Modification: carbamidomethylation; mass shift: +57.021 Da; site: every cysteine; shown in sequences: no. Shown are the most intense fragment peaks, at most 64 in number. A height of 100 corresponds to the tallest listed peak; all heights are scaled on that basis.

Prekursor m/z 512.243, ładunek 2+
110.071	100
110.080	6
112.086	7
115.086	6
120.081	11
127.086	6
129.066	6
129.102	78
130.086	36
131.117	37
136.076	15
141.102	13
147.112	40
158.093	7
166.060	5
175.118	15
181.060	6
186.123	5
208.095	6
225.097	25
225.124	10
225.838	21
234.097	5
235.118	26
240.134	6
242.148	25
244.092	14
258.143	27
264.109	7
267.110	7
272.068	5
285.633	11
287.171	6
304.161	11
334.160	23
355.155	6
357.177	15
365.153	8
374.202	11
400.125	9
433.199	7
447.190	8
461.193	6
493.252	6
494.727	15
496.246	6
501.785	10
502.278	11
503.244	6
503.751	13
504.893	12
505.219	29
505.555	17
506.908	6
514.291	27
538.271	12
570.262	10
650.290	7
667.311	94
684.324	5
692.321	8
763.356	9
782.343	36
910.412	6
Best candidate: LQDPHERE
Reliability: 0.99
Runners-up: none in contention
Modified residues: none; Elemental formula: C42H66N14O16; Calculated monoisotopic mass: 1022.4781 Da; Backbone bonds with an ion: 6 of 7; Taxon: Homo sapiens
Identified fragments: imm(H) (110.071), y5 (667.311), y6 (782.343), b2 (242.148), y5^2+ (334.160), b3 (357.177), y2 (304.161), y4^2+ (285.633), y4 (570.262), b2-17 (225.124), y7-17^2+ (447.190), imm(R-17) (112.086), y3 (433.199), y5-17 (650.290), parent-18^2+ (503.244), y7 (910.412)

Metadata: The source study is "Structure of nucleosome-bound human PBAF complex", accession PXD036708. The sample originates from Homo sapiens. Experimental condition: strain: Expi293F; material: purified recombinant PBAF complex bound to acetylated nucleosome; treatment: DSS cross-linking with ADP-BeF3. Cleavage enzyme: trypsin. Measured on Q Exactive (HCD).